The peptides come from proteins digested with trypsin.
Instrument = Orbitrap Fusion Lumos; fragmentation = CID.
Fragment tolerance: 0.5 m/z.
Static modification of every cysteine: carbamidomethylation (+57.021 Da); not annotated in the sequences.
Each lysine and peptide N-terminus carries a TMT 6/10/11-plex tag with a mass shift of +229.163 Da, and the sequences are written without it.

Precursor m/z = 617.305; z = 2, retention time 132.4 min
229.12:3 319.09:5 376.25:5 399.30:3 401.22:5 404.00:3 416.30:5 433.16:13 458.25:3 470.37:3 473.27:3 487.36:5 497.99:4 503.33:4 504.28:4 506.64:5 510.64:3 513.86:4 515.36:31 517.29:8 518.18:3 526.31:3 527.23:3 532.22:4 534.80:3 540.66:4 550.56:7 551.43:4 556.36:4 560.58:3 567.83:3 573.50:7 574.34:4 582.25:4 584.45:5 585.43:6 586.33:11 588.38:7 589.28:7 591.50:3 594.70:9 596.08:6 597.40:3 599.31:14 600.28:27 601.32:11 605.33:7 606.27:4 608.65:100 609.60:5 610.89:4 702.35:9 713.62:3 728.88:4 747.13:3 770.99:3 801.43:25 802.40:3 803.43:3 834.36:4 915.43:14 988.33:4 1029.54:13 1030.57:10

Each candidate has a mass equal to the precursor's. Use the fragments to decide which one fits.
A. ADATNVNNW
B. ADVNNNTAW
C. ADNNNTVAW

Candidate A: ADATNVNNW.

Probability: 99%
Fragment ions: 319.09 y2, 416.30 b2, 433.16 y3, 487.36 b3, 532.22 y4, 588.38 b4, 608.65 precursor-H2O++, 702.35 b5, 801.43 b6, 802.40 b6 M+1, 915.43 b7, 1029.54 b8, 1030.57 b8 M+1